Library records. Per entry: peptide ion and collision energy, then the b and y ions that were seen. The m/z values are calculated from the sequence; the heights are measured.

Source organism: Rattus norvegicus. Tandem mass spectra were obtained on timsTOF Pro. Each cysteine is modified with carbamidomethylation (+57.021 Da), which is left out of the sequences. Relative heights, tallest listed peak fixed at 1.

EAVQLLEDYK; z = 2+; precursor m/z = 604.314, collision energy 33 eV
667.330(1.000) "y5"
908.472(0.646) "y7"
310.176(0.390) "y2"
554.246(0.289) "y4"
425.203(0.260) "y3"
1078.578(0.236) "y9"
780.414(0.167) "y6"
1007.541(0.126) "y8"

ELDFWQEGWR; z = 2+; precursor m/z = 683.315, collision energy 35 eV
418.220(1.000) "y3"
358.161(0.918) "b3"
361.198(0.653) "y2"
861.400(0.633) "y6"
819.367(0.531) "b6"
547.262(0.521) "y4"
1123.496(0.449) "y8"
675.321(0.214) "y5"
1008.469(0.194) "y7"

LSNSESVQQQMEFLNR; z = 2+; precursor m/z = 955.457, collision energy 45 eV
549.314(1.000) "y4"
402.246(0.737) "y3"
531.241(0.729) "b5"
717.341(0.687) "b7"
1065.515(0.500) "y8"
809.397(0.483) "y6"
1101.517(0.458) "b10"
937.456(0.432) "y7"
845.400(0.424) "b8"
678.357(0.415) "y5"
1193.573(0.407) "y9"
1292.642(0.331) "y10"
973.458(0.322) "b9"
1379.674(0.271) "y11"
618.273(0.263) "b6"